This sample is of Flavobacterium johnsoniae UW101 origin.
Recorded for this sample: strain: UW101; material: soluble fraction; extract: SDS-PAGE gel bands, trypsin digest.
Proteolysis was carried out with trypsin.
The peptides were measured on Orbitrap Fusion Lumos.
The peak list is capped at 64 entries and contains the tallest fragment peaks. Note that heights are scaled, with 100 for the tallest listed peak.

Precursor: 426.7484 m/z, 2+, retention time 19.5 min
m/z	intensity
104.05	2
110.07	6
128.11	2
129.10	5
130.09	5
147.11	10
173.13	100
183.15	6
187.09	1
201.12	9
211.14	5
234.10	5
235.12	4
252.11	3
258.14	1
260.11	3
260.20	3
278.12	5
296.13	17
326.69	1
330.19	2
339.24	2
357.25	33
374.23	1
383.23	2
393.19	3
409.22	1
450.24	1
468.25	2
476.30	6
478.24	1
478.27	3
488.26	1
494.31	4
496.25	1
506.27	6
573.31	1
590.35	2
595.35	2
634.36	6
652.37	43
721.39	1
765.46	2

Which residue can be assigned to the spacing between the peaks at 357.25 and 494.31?
Gap of 137.06 observed, consistent with residue mass 137.06 for histidine (H).

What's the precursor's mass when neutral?
The calculation (m/z − 1.00728) × 2 returns 851.482 Da.

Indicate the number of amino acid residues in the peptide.
Its length is 8 residues.

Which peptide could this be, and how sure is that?
- SLGTHPIK | near certain, 99%

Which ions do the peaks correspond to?
173.13 a2, 652.37 y6, 357.25 y3, 296.13 internal-GTH, 147.11 y1, 201.12 b2, 110.07 immonium H, 183.15 internal-PI-CO, 634.36 y6-H2O, 476.30 y4-H2O, 129.10 y1-H2O, 278.12 internal-GTH-H2O, 211.14 internal-PI, 130.09 y1-NH3, 494.31 y4, 235.12 internal-HP, 260.20 y2, 393.19 internal-GTHP, 595.35 y5, 383.23 y7++, 339.24 y3-H2O, 468.25 a5, 765.46 y7, 374.23 y7-H2O++, 496.25 b5, 258.14 b3, 326.69 y6++, 478.24 b5-H2O, 409.22 internal-LGTH

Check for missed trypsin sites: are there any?
Missed sites: 0.

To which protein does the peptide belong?
Aminopeptidase N (Fjoh_1348, A5FK89), residues 384 to 391.

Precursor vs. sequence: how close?
Against the calculated m/z of 426.7505, the error is -5.0 ppm.